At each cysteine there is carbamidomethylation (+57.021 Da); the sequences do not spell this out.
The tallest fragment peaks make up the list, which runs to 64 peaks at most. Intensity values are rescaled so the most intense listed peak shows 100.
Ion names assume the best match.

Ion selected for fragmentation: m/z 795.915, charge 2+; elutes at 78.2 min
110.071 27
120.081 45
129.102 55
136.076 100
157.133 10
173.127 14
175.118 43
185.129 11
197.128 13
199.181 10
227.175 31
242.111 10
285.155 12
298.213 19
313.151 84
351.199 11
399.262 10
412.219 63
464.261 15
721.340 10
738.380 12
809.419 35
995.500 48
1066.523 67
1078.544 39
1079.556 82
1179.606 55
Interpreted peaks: 351.20 y3 | 738.38 y8 | 809.42 y9 | 995.50 y10 | 1066.52 y11 | 1179.61 y12 | 242.11 b3 | 313.15 b4 | 412.22 b5 | 129.10 y1-H2O | 721.34 y8-NH3 | 285.16 a4 | 157.13 IA-CO internal | 185.13 IA internal | 120.08 Imm-F
Shortlist: {"PSGAVIAWASSGGVGFK": "99%"}
Elemental formula: C73H111N19O21 | Theoretical neutral mass: 1589.8202 Da | Share of listed intensity explained: 57% | Backbone bonds with an ion: 8 of 16 | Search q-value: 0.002 | Protein match: 30S ribosomal protein S11 (rpsK, A0ACD4B3U1) | Observed mass: 1589.815 Da | Termini: one end was not made by the enzyme

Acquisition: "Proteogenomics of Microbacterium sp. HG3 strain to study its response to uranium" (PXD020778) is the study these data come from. Organism: Microbacterium sp. Recorded for this sample: strain: HG3. Digestion: trypsin. Instrument used: Q Exactive HF.